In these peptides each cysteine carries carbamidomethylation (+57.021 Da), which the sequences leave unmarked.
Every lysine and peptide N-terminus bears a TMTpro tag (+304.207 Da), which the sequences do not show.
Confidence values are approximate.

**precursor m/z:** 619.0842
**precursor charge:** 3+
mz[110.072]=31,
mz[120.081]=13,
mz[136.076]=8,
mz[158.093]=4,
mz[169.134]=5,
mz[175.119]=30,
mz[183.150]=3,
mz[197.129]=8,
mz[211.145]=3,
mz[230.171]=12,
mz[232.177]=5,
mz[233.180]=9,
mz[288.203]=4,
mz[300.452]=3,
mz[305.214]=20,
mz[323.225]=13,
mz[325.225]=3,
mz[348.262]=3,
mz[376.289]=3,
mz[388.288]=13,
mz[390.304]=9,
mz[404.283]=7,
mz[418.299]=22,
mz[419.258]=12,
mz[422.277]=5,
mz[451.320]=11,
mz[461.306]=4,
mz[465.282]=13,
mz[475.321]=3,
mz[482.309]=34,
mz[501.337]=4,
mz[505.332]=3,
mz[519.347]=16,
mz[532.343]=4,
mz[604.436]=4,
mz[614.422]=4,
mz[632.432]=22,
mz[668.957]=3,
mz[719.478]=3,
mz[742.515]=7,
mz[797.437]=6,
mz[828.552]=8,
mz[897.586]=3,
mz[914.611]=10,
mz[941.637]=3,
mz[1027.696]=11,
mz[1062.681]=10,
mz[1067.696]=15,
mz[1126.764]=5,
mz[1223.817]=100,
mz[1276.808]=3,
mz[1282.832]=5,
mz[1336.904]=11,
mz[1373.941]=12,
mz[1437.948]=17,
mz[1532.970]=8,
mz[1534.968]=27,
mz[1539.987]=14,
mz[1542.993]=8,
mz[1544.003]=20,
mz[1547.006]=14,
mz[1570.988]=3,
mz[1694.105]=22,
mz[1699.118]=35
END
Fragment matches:
mz,ion
158.09,y1-NH3
169.13,internal PV-CO
175.12,y1
183.15,internal LP-CO
197.13,internal PV
211.15,internal LP
288.20,y2
305.21,intact tag
390.30,a1
418.30,b1
465.28,y4-NH3
482.31,y4
501.34,b2-H2O
519.35,b2
604.44,a3
614.42,b3-H2O
632.43,b3
668.96,y9++
719.48,y10++
742.52,internal PVIK
828.55,b5
897.59,y5-NH3
914.61,y5
941.64,b6
1027.70,y6
1126.76,y7
1223.82,y8
1336.90,y9
1373.94,b7
1437.95,y10
Top hit: LTLPVIKPPLR
Probability correct: 99%
PTMs: only the fixed ones
Theoretical neutral mass: 1854.2316 Da
Precursor error: -0.4 ppm
Explained intensity: 53%
Cleavages seen: 9 of 10
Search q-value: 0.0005
Protein: Dual specificity calcium/calmodulin-dependent 3',5'-cyclic nucleotide phosphodiesterase 1C (PDE1C, Q14123)
Precursor neutral mass: 1854.231 Da

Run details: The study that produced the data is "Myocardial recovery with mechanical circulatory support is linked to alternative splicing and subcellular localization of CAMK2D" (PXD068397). The material is from Homo sapiens. The digest was prepared with trypsin. Mass spectrometer used: Q Exactive HF-X. Where isotope peaks gave a fragment's charge, it was converted to its singly charged m/z.